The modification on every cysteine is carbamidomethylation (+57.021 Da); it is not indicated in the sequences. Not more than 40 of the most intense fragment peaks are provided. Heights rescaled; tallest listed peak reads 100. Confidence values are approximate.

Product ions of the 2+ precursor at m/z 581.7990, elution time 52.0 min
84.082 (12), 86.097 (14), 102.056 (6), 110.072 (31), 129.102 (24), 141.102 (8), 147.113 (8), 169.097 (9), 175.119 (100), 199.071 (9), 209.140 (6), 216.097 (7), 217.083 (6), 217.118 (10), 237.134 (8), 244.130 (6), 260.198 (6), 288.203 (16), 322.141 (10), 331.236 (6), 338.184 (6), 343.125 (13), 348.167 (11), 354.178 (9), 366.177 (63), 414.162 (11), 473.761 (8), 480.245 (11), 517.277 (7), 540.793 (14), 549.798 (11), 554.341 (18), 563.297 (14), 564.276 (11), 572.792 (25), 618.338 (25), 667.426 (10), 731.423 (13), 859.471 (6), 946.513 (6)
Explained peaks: 84.082 imm. K-NH3, 86.097 imm. L/I, 102.056 a1+, 129.102 y1-H2O+, 147.113 y1+, 199.071 b2-H2O+, 216.097 SGA internal, 217.083 b2+, 343.125 b4-H2O+, 414.162 b5-H2O+, 473.761 y9++, 517.277 y10++, 549.798 parent-CH4SO++, 554.341 y5-CH4SO+, 572.792 parent-H2O++, 618.338 y5+, 667.426 y6-CH4SO+, 731.423 y6+, 946.513 y9+
Interpretation: ESSGAIAM(+15.99)RPK, probability 95%
PTMs: oxidation on M8
Formula: C47H83N15O17S
Monoisotopic mass: 1161.5812 Da
Mass error: +1.9 ppm
Matched intensity: 39%
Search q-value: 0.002

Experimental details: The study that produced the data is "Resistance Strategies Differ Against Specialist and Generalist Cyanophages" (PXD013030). The sample: organism: Synechococcus; treatment: cyanophage infection. Proteolysis was carried out with trypsin. Precursors were fragmented using HCD; instrument: Q Exactive.